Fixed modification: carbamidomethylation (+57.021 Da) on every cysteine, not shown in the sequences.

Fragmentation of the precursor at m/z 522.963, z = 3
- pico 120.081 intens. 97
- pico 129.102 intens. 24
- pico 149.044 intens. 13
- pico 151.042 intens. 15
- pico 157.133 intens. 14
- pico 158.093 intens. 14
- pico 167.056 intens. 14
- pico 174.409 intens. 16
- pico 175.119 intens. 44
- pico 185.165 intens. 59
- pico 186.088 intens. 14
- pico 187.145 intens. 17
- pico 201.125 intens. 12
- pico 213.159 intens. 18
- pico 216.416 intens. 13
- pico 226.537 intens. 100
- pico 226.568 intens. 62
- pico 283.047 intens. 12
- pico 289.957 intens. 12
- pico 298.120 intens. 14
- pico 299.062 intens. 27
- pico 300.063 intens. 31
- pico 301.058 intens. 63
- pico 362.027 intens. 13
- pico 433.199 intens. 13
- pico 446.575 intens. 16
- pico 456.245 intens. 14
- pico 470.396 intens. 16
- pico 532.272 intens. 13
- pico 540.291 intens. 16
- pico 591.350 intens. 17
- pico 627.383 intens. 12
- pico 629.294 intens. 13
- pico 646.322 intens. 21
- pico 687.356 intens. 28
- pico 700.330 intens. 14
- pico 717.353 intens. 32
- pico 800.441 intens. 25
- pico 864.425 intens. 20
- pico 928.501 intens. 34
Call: VIQNAIQIFHIDR
Assignment confidence: 0.99
Modifications: none | Calculated monoisotopic mass: 1565.8678 Da | Intensity explained: 34% | Bonds covered: 6 of 12 | Precursor neutral mass: 1565.867 Da | Stretches of unproven order: V1-I2, Q3-I6, H10-D12
Fragment assignments:
- pico 120.081 intens. 97 <F immonium>
- pico 129.102 intens. 24 <none>
- pico 149.044 intens. 13 <none>
- pico 151.042 intens. 15 <none>
- pico 157.133 intens. 14 <none>
- pico 158.093 intens. 14 <y1-NH3+>
- pico 167.056 intens. 14 <none>
- pico 174.409 intens. 16 <none>
- pico 175.119 intens. 44 <y1+>
- pico 185.165 intens. 59 <a2+>
- pico 186.088 intens. 14 <none>
- pico 187.145 intens. 17 <none>
- pico 201.125 intens. 12 <none>
- pico 213.159 intens. 18 <b2+>
- pico 216.416 intens. 13 <none>
- pico 226.537 intens. 100 <none>
- pico 226.568 intens. 62 <none>
- pico 283.047 intens. 12 <none>
- pico 289.957 intens. 12 <none>
- pico 298.120 intens. 14 <none>
- pico 299.062 intens. 27 <none>
- pico 300.063 intens. 31 <none>
- pico 301.058 intens. 63 <none>
- pico 362.027 intens. 13 <none>
- pico 433.199 intens. 13 <none>
- pico 446.575 intens. 16 <none>
- pico 456.245 intens. 14 <y7-NH3++>
- pico 470.396 intens. 16 <none>
- pico 532.272 intens. 13 <none>
- pico 540.291 intens. 16 <y4+>
- pico 591.350 intens. 17 <none>
- pico 627.383 intens. 12 <none>
- pico 629.294 intens. 13 <none>
- pico 646.322 intens. 21 <none>
- pico 687.356 intens. 28 <y5+>
- pico 700.330 intens. 14 <none>
- pico 717.353 intens. 32 <none>
- pico 800.441 intens. 25 <y6+>
- pico 864.425 intens. 20 <none>
- pico 928.501 intens. 34 <y7+>
Probably co-isolated: TKFTLIFANVEER (3+, m/z 523.29): y4+ 532.272, b5+ 591.350, y6+ 717.353, y7+ 864.425

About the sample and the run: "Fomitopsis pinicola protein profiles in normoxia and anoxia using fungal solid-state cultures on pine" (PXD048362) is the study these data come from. Taxonomy: Fomitopsis pinicola. For digestion, trypsin was used. For these measurements the instrument was Orbitrap Exploris 480.